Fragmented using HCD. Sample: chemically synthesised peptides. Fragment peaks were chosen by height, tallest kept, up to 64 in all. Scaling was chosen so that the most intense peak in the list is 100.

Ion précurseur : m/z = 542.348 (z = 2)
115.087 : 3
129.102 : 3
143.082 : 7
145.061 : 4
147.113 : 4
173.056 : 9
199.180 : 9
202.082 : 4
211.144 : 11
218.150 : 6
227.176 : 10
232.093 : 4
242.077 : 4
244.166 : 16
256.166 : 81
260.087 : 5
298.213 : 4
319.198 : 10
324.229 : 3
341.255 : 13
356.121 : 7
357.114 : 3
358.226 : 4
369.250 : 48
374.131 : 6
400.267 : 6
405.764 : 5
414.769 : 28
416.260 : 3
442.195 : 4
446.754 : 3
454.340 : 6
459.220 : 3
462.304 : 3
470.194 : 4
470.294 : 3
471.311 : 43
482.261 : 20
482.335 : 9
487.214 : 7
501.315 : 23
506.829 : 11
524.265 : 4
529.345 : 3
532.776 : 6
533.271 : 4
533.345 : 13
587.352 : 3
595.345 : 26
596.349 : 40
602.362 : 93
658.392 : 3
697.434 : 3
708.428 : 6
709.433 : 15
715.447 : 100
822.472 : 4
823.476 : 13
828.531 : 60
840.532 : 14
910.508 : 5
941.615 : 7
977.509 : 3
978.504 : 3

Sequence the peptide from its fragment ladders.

In neutral form, the 2+ precursor at m/z 542.348 has a mass of 1082.681 Da.

Stepping through the y ions from the C-terminus, beginning from water plus a proton (19.018):
y1 147.113: +128.095 = K
y2 244.166: +97.053 = P
y3 400.267: +156.101 = R
y4 501.315: +101.048 = T
y5 602.362: +101.047 = T
y6 715.447: +113.085 = L/I
y7 828.531: +113.084 = L/I
y8 941.615: +113.084 = L/I
Subtract the last y ion from the whole peptide (MH+): 142.07 = tentatively A + A

b series (read from the N-terminus; start 1.007, a proton):
b2 143.082: +142.075 = tentatively A + A
b3 256.166: +113.084 = L/I
b4 369.250: +113.084 = L/I
b5 482.335: +113.085 = L/I
b 840.532: +358.197 = a gap, not read here
What is left from the last b ion to MH+ less water: 225.15 = a gap that could be K + P

Together the steps give [142.075]LLLTTRPK, with each open stretch written as its mass. L stands for leucine or isoleucine, which have the same mass.

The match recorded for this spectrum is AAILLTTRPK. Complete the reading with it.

142.075 = AA (calculated 142.074)
The peptide's calculated mass is 1082.681 Da.

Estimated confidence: 99%
Peak identities: 115.087: a2, 129.102: y1-18, 143.082: b2, 147.113: y1, 199.180: int. IL-28, 227.176: int. IL, 244.166: y2, 256.166: b3, 298.213: int. AIL, 341.255: a4, 358.226: y6^2+, 369.250: b4, 400.267: y3, 405.764: y7-18^2+, 414.769: y7^2+, 454.340: a5, 462.304: y8-18^2+, 471.311: y8^2+, 482.335: b5, 501.315: y4, 506.829: y9^2+, 533.345: prec-18^2+, 602.362: y5, 697.434: y6-18, 715.447: y6, 828.531: y7, 840.532: b8, 941.615: y8
Likely also present: DGSNIIYTAK, 2+, precursor 541.28. Ions: 173.056: b2, 218.150: y2, 260.087: b3, 319.198: y3, 374.131: b4, 482.261: y4, 487.214: b5, 595.345: y5, 708.428: y6, 822.472: y7